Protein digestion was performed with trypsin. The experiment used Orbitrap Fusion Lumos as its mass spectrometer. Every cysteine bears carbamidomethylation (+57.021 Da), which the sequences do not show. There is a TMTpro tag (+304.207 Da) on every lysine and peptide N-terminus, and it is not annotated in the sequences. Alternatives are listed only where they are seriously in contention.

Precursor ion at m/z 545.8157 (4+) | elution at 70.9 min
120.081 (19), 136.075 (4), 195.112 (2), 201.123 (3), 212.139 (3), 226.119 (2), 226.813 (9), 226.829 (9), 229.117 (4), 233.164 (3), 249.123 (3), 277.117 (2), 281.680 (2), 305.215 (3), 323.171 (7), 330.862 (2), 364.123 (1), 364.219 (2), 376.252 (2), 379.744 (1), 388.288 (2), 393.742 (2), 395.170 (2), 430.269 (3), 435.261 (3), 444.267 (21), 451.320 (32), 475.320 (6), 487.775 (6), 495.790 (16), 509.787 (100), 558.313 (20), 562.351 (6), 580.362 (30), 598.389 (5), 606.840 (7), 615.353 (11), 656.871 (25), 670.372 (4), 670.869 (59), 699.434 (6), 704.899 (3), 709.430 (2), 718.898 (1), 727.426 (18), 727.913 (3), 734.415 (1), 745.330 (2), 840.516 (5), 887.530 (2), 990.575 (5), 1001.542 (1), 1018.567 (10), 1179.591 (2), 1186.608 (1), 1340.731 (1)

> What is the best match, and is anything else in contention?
{"RVPETMPPQLFEK": "99%"}

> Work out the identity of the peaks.
451.320 → y1
580.362 → y2
727.426 → y3
364.219 → y3(2+)
840.516 → y4
393.742 → b4(2+)
887.530 → b5
444.267 → b5(2+)
1018.567 → b6
509.787 → b6(2+)
558.313 → b7(2+)
606.840 → b8(2+)
1340.731 → b9
670.869 → b9(2+)
562.351 → y2-H2O
281.680 → y2-H2O(2+)
435.261 → b5-H2O(2+)
1001.542 → b6-NH3
718.898 → b10-NH3(2+)
990.575 → a6
195.112 → internal-PP
226.119 → internal-PQ
249.123 → internal-FE-CO
277.117 → internal-FE
323.171 → internal-PPQ
120.081 → Imm-F
305.215 → whole tag

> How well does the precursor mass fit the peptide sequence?
The calculated m/z is 545.8153, so the error is +0.8 ppm.

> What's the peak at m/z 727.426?
The signal at m/z 727.426 corresponds to y3, namely the last 3 residues (FEK), charge 1+.

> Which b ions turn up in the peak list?
b4, b5, b6, b7, b8 and b9.